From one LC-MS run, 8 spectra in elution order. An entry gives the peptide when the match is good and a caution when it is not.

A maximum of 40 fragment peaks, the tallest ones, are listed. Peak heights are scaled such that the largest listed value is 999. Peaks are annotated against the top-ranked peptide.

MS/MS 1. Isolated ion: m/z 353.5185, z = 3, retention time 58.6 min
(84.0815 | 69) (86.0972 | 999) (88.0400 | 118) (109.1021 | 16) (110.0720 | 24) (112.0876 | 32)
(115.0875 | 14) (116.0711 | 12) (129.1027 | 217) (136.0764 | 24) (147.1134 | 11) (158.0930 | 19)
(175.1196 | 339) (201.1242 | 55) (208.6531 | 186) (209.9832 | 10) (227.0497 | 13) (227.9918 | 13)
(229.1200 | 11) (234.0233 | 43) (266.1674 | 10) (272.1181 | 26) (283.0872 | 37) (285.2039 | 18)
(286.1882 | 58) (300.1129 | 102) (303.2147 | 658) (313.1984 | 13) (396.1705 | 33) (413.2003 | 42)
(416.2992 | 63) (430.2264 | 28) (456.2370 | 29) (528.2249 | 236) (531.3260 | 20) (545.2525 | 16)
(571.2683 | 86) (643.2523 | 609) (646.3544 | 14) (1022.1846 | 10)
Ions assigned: 175.1196 -> y1 +R, 303.2147 -> y2 +K, 416.2992 -> y3 +L, 208.6531 -> y3(2+), 531.3260 -> y4 +D, 266.1674 -> y4(2+), 646.3544 -> y5 +D, 300.1129 -> b2 +C[Pyro-carbamidomethyl]R, 413.2003 -> b3 +L, 528.2249 -> b4 +D, 643.2523 -> b5 +D, 158.0930 -> y1-NH3, 285.2039 -> y2-H2O, 286.1882 -> y2-NH3, 283.0872 -> b2-NH3, 396.1705 -> b3-NH3, 272.1181 -> a2, 201.1242 -> int LD-CO, 229.1200 -> int LD, 84.0815 -> Imm-K-NH3, 86.0972 -> Imm-L/I, 88.0400 -> Imm-D, 112.0876 -> Imm-R-NH3
Peptide candidates: {"C[Pyro-carbamidomethyl]RLDDLKR": "75%"}

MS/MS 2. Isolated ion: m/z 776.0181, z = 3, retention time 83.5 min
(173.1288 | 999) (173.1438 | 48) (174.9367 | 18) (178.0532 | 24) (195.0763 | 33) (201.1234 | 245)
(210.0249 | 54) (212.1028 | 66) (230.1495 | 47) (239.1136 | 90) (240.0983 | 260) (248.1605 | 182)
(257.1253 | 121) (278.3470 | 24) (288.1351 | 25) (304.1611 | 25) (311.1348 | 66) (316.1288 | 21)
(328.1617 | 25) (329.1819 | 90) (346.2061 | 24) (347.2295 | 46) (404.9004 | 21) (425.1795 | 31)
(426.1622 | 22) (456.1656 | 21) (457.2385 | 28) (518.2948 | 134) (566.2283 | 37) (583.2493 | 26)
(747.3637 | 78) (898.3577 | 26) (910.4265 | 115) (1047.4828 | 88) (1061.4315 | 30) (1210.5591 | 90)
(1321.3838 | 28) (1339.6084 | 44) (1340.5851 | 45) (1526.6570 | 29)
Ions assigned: 248.1605 -> y2 +TK, 347.2295 -> y3 +V, 518.2948 -> y5 +GN, 747.3637 -> y7 +NN[Deamidated], 910.4265 -> y8 +Y, 1047.4828 -> y9 +H, 1210.5591 -> y10 +Y, 201.1234 -> b2 +TV, 329.1819 -> b3 +Q, 457.2385 -> b4 +Q, 230.1495 -> y2-H2O, 173.1288 -> a2, 257.1253 -> int QQ, 288.1351 -> int TW, 316.1288 -> int WE, 328.1617 -> int QQA
Peptide candidates: {"TVQQADGTWEYHYNN[Deamidated]GNVTK": "90%", "TVQQADGTWEYHYN[Deamidated]NGNVTK": "5%"}

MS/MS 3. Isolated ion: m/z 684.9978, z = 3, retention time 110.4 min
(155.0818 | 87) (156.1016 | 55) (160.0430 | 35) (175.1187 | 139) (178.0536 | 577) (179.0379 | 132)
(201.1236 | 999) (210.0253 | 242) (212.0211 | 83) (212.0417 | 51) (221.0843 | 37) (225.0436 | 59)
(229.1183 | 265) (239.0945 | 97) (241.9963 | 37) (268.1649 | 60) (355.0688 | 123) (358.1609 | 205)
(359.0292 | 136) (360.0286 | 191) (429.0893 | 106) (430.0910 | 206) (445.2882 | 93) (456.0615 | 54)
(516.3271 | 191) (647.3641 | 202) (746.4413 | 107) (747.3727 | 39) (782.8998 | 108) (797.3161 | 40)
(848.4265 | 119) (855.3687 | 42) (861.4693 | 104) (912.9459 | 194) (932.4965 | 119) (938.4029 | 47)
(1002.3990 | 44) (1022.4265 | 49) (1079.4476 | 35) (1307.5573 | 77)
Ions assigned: -
Peptide candidates: unidentified

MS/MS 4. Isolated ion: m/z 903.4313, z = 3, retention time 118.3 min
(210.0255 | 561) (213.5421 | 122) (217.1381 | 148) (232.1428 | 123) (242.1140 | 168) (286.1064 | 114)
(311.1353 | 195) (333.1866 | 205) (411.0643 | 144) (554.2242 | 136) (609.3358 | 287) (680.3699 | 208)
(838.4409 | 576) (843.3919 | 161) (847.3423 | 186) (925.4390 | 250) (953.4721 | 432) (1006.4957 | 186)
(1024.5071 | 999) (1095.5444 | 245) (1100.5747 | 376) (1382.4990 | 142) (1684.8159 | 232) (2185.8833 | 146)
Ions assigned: 232.1428 -> y2 +GR, 333.1866 -> y3 +T, 609.3358 -> y5 +YL, 680.3699 -> y6 +A, 838.4409 -> y8 +GT, 953.4721 -> y9 +D, 1095.5444 -> y11 +AA, 925.4390 -> b10, 1024.5071 -> b11 +V, 1006.4957 -> b11-H2O, 242.1140 -> int PGS
Peptide candidates: {"VYGGGATTAFVPGSSSSSAADGTAYLTGR": "90%"}

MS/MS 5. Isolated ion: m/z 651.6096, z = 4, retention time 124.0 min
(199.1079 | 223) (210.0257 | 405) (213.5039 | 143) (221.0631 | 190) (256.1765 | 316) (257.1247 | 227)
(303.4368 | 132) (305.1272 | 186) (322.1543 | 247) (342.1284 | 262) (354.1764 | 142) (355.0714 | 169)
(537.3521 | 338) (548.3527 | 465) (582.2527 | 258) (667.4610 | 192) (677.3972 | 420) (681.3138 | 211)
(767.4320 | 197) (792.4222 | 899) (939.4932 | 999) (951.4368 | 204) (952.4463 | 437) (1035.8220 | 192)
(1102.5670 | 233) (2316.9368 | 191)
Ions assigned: 548.3527 -> y4, 677.3972 -> y5 +E, 792.4222 -> y6 +N[Deamidated], 939.4932 -> y7 +F, 1102.5670 -> y8 +Y, 256.1765 -> b2 +RV, 537.3521 -> b5 +PAL, 257.1247 -> int QQ, 354.1764 -> int PQQ
Peptide candidates: {"RVPALLKPQQGGQQYFN[Deamidated]EFLIR": "90%"}

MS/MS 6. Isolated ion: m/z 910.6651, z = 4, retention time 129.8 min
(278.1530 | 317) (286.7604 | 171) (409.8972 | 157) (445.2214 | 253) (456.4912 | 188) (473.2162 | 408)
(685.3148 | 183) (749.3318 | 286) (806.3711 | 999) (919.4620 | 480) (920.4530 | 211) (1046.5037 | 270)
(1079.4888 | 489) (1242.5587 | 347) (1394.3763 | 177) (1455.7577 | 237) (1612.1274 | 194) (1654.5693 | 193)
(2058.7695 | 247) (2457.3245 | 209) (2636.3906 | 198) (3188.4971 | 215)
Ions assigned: 278.1530 -> y2 +MK, 806.3711 -> y7, 919.4620 -> y8 +I, 1079.4888 -> y9 +C[Carbamidomethyl], 1242.5587 -> y10 +Y, 473.2162 -> b4, 1046.5037 -> b9, 445.2214 -> a4
Peptide candidates: {"TYAHPPEIHPTNLSFNDIDSM[Oxidation]YC[Carbamidomethyl]IGNDELMK at M+1": "60%"}

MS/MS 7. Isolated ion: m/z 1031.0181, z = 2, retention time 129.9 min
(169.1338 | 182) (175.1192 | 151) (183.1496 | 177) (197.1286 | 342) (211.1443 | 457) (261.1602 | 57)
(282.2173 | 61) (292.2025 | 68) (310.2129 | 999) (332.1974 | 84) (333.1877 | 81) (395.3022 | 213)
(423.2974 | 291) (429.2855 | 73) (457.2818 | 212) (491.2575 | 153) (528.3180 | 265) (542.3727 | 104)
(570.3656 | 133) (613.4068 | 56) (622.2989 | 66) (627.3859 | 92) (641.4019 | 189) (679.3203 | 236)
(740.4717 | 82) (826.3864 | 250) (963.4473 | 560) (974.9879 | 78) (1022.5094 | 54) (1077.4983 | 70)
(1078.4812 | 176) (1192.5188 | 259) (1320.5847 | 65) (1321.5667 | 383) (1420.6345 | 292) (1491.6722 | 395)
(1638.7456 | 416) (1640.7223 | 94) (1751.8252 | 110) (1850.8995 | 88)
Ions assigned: 175.1192 -> y1 +R, 333.1877 -> y3 +SA, 491.2575 -> y5 +GT, 622.2989 -> y6 +M, 679.3203 -> y7 +G, 826.3864 -> y8 +F, 963.4473 -> y9 +H, 1078.4812 -> y10 +N[Deamidated], 1192.5188 -> y11 +N, 1321.5667 -> y12 +E, 1420.6345 -> y13 +V, 1491.6722 -> y14 +A, 1638.7456 -> y15 +F, 1751.8252 -> y16 +I, 1850.8995 -> y17 +V, 211.1443 -> b2 +LP, 310.2129 -> b3 +V, 423.2974 -> b4 +I, 570.3656 -> b5 +F, 641.4019 -> b6 +A, 740.4717 -> b7 +V, 292.2025 -> b3-H2O, 183.1496 -> a2, 282.2173 -> a3, 395.3022 -> a4, 542.3727 -> a5, 613.4068 -> a6, 1022.5094 -> precursor-NH3(2+), 169.1338 -> int PV-CO, 197.1286 -> int PV, 261.1602 -> int IF, 332.1974 -> int IFA, 457.2818 -> int PVIF, 528.3180 -> int PVIFA, 627.3859 -> int PVIFAV
Peptide candidates: {"LPVIFAVENN[Deamidated]HFGMGTSAR": "80%", "LPVIFAVEN[Deamidated]NHFGMGTSAR": "15%"}

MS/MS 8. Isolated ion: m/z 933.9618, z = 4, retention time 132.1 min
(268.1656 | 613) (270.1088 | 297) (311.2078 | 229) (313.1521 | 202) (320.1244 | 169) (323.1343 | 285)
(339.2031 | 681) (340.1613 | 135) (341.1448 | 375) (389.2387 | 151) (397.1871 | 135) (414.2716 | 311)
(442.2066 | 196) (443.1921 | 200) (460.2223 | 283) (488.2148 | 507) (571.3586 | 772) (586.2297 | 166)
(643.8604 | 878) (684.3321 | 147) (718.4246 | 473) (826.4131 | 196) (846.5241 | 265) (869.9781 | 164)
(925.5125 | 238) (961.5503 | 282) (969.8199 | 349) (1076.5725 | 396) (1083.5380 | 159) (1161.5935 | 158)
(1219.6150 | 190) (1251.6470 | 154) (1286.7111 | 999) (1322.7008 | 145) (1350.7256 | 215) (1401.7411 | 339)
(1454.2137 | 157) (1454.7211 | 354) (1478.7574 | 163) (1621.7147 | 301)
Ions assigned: 571.3586 -> y5, 718.4246 -> y6 +F, 846.5241 -> y7 +K, 961.5503 -> y8 +D, 1076.5725 -> y9 +D, 1286.7111 -> y11 +PI, 643.8604 -> y11(2+), 1401.7411 -> y12 +D, 1161.5935 -> y20(2+), 1454.2137 -> y25(2+), 969.8199 -> y25(3+), 320.1244 -> b3 +FDG, 488.2148 -> b5 +PA, 684.3321 -> b7 +PV, 826.4131 -> b9 +AA, 460.2223 -> a5, 268.1656 -> int APV, 270.1088 -> int DGP, 339.2031 -> int APVA, 341.1448 -> int PQN[Deamidated], 586.2297 -> int PQN[Deamidated]MN, 1454.7211 -> y25(2+) iso1
Peptide candidates: {"FDGPAPVAAPQN[Deamidated]MNSTKTNEFIDPIDDKFPVSIR": "35%", "FDGPAPVAAPQNMN[Deamidated]STKTNEFIDPIDDKFPVSIR": "35%", "FDGPAPVAAPQNMNSTKTN[Deamidated]EFIDPIDDKFPVSIR": "10%", "FDGPAPVAAPQ[Deamidated]NMNSTKTNEFIDPIDDKFPVSIR": "5%"}

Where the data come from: The study's record names Leishmania tarentolae and Trypanosoma cruzi cruzi. Protease used: trypsin. Acquisition was done on Q Exactive.